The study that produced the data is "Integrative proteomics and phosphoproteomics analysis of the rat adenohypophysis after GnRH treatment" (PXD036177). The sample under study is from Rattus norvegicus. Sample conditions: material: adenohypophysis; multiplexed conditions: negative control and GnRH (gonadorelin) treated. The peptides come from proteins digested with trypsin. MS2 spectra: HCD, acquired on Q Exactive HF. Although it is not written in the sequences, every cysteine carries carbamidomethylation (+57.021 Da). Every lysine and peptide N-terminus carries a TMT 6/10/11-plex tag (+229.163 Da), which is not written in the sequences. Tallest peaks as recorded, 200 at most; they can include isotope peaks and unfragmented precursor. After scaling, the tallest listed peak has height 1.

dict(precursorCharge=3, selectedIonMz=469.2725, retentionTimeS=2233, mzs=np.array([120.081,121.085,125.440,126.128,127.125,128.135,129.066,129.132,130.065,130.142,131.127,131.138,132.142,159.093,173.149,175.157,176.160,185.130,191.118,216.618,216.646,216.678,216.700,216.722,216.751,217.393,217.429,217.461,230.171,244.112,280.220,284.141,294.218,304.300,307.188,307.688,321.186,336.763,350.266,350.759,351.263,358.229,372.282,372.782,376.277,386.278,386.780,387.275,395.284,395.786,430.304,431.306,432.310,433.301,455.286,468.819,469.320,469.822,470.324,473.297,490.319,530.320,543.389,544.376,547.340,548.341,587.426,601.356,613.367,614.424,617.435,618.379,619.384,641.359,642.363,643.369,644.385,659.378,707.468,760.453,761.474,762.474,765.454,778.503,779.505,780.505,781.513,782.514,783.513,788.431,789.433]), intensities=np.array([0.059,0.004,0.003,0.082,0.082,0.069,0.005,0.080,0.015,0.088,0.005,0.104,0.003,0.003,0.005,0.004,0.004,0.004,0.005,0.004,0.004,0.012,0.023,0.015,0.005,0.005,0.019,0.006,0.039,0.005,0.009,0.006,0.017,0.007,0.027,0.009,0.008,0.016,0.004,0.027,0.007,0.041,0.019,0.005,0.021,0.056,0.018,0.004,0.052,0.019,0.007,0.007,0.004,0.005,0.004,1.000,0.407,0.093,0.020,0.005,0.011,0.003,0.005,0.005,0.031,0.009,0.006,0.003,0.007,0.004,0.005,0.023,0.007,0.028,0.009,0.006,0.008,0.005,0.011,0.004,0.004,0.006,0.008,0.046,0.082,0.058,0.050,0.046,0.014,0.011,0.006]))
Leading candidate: QPWFAGNK (99%)
Mods: only the fixed ones; Formula: C61[13C]8H102N14[15N]2O15; Calculated mass: 1404.7920 Da; Precursor mass error: +2.6 ppm; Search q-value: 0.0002; Neutral mass: 1404.796 Da
Assigned peaks: 120.081 -> Imm-F, 121.085 -> Imm-F isotope, 126.128 -> reporter, 127.125 -> reporter, 128.135 -> reporter, 129.132 -> reporter, 130.142 -> reporter, 131.138 -> reporter, 132.142 -> reporter isotope, 159.093 -> Imm-W, 230.171 -> whole tag, 358.229 -> b1, 376.277 -> y1, 455.286 -> b2, 473.297 -> y2-17, 490.319 -> y2, 530.320 -> y3-17, 547.340 -> y3, 548.341 -> y3 isotope, 601.356 -> y4-17, 613.367 -> a3, 618.379 -> y4, 619.384 -> y4 isotope, 641.359 -> b3, 642.363 -> b3 isotope, 643.369 -> b3 2nd isotope, 765.454 -> y5, 788.431 -> b4, 789.433 -> b4 isotope